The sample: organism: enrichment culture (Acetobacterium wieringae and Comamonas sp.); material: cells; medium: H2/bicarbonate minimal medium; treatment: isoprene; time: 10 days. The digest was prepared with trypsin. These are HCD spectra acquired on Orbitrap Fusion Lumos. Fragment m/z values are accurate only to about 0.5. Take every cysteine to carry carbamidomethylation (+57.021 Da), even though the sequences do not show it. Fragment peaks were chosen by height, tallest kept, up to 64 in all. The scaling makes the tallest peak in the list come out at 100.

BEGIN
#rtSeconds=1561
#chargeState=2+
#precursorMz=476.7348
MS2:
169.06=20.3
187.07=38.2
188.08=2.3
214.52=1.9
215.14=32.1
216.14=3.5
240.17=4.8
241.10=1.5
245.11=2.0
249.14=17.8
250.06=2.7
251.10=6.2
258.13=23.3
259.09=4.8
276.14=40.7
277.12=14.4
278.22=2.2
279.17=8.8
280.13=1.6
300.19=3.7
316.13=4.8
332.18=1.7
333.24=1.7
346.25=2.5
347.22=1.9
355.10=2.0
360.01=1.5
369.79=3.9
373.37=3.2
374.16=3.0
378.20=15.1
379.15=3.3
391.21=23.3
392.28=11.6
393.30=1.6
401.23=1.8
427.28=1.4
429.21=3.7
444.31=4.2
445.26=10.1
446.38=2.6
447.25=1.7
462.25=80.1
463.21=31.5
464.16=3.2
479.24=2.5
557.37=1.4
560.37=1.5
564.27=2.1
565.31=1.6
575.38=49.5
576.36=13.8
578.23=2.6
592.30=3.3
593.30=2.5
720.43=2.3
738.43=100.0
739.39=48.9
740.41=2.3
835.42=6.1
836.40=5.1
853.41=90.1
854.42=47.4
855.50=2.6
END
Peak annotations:
| m/z | ion |
|---|---|
| 276.14 | y2 |
| 391.21 | y3 |
| 462.25 | y4 |
| 575.38 | y5 |
| 738.43 | y6 |
| 369.79 | y6++ |
| 853.41 | y7 |
| 215.14 | b2 |
| 378.20 | b3 |
| 258.13 | y2-H2O |
| 444.31 | y4-H2O |
| 445.26 | y4-NH3 |
| 279.17 | y5-H2O++ |
| 720.43 | y6-H2O |
| 835.42 | y7-H2O |
| 187.07 | a2 |
| 379.15 | b3 13C |
| 446.38 | y4-NH3 13C |
| 463.21 | y4 13C |
| 576.36 | y5 13C |
| 739.39 | y6 13C |
| 854.42 | y7 13C |
Peptide: VDYIADEK
Match confidence: confident, 99%
Precursor mass error: +0.1 ppm; Matched intensity: 80%; Bonds covered: 6 of 7; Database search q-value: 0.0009; Observed mass: 951.455 Da